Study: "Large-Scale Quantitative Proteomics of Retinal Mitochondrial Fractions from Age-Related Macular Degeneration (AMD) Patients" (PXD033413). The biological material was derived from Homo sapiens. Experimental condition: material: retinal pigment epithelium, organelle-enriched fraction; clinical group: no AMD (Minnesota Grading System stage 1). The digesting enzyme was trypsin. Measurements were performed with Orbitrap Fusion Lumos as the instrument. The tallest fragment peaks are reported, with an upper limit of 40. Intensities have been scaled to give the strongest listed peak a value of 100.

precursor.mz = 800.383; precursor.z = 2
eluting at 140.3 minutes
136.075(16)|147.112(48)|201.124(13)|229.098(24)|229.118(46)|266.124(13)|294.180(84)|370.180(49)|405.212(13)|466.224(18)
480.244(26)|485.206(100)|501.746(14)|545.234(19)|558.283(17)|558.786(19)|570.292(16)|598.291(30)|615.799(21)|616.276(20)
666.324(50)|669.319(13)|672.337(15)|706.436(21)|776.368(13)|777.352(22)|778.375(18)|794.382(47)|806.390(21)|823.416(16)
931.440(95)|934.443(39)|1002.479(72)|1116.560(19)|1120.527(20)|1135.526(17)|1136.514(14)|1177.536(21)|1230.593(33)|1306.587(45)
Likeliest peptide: C[+39.9949]ILDLAHQWGEFK (75%)
Observed mass: 1598.751 Da
Ions assigned:
mz,ion
485.206,b4
931.440,y7
294.180,y2
1002.479,y8
666.324,y5
370.180,b3
147.112,y1
794.382,y6
229.118,int LD
1306.587,b11
934.443,b8
1230.593,y10
598.291,b5
480.244,y4
229.098,a2
777.352,y6-NH3
806.390,b7
615.799,y10 2+
1177.536,b10
1120.527,b9
558.786,y9 2+ 13C
466.224,y7 2+
558.283,y9 2+
570.292,a5
672.337,y11 2+
501.746,y8 2+
266.124,int HQ
669.319,b6
405.212,y3-H2O
201.124,int LD-CO
776.368,y6-H2O